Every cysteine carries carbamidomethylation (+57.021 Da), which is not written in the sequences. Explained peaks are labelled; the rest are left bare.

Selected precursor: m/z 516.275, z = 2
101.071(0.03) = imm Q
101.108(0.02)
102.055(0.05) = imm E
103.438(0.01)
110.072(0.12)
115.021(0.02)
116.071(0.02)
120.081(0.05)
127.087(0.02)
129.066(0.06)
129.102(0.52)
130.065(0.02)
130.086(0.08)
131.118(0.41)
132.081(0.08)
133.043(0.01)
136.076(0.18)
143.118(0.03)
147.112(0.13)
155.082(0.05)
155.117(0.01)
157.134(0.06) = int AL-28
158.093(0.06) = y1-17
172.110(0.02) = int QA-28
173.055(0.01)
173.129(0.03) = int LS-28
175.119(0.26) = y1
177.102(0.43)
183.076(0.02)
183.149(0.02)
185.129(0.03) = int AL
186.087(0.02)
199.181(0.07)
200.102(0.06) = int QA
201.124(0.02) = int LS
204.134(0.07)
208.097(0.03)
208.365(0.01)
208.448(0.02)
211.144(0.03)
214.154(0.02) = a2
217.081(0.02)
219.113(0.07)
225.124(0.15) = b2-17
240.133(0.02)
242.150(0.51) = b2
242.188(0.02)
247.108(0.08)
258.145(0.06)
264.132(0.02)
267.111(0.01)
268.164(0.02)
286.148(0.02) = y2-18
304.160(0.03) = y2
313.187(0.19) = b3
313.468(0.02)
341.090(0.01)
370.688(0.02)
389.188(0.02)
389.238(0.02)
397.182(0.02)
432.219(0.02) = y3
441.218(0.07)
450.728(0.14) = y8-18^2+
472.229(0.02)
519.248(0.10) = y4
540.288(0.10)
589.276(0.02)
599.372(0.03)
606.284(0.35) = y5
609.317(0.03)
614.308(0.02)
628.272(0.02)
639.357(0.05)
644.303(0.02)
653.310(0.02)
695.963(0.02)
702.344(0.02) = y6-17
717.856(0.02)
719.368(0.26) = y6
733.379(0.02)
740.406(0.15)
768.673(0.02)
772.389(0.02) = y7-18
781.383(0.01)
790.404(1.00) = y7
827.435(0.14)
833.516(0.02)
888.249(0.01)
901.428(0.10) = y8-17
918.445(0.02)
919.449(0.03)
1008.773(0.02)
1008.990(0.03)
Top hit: LQALSSQER [90%]
PTMs: none; Molecular formula: C42H74N14O16; Calculated mass: 1030.5407 Da; Intensity explained: 47%; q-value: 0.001; Measured neutral mass: 1030.535 Da; Residues whose order the peaks leave open: L1-Q2

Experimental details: Sample origin: Nicotiana benthamiana. Recorded for this sample: material: leaf GFP affinity capture eluate; extract: GFP-Trap pull-down, in-gel trypsin digest. The protein sample was treated with trypsin for digestion. Spectrometer: Q Exactive.